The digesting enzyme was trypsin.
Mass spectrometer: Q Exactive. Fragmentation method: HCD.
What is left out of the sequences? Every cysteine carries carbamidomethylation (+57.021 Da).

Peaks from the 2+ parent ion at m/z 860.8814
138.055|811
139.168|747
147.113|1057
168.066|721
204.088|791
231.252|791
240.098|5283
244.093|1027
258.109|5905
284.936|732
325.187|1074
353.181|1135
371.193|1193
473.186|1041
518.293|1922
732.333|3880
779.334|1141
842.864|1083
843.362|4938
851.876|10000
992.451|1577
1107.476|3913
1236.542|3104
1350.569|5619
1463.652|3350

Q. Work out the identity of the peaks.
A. p-H2O²⁺ (851.876), b2 (258.109), y12 (1350.569), b2-H2O (240.098), y10 (1107.476), y13²⁺ (732.333), y13 (1463.652), y11 (1236.542), y5 (518.293), y9 (992.451), b3 (371.193), b3-H2O (353.181), y1 (147.113), internal-NE (244.093)

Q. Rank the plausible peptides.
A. EQINEDTEEDGGEKK
Chance of being right: 99%
Not ruled out: none

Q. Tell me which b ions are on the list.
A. b2 and b3.